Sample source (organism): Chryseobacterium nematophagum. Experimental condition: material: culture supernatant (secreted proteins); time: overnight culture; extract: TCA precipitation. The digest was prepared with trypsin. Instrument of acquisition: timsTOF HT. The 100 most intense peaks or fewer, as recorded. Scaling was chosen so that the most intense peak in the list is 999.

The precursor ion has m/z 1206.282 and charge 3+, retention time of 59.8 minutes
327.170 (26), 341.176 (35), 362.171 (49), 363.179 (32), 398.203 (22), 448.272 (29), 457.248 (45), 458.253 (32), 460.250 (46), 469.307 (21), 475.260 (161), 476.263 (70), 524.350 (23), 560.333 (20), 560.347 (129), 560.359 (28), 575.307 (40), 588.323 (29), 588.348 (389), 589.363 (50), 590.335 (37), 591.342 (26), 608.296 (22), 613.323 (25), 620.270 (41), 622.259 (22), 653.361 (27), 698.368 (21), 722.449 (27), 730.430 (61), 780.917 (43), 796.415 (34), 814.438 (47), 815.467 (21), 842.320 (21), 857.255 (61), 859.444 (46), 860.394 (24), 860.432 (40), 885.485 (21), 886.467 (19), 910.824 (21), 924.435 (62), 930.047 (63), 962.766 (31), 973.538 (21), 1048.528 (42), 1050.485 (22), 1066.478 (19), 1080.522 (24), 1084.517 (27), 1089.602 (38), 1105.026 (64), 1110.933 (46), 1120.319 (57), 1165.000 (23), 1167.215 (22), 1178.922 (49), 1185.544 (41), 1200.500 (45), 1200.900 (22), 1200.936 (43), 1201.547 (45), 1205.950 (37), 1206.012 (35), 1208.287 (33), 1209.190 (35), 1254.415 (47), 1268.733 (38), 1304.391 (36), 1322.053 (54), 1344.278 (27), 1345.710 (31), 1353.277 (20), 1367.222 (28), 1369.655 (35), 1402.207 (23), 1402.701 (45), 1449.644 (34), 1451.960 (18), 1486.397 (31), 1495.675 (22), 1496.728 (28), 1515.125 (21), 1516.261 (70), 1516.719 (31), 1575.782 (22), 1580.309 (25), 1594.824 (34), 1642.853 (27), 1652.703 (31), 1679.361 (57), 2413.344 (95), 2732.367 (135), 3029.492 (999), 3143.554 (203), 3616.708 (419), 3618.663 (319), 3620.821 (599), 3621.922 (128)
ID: M[Oxidation]ITIIPEAPENVAAFNATGDVTKEDFENLVVPR (prob. 90%)
Calculated mass: 3615.8131 Da
Bonds covered: 8 of 32
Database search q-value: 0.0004
Protein: STAS/SEC14 domain-containing protein (D1631_14490, A0A3M7THL3)
Observed mass: 3615.824 Da
Fragment ions:
362.171,b3
457.248,b4-H2O
475.260,b4
476.263,b4 iso1
560.347,a5
588.348,b5
796.415,b7-H2O
814.438,b7
859.444,y15++
885.485,b8
973.538,y8
1345.710,y11
1402.207,y26++
1402.701,y26++ iso1
1642.853,y14-H2O
2732.367,y25
3029.492,y28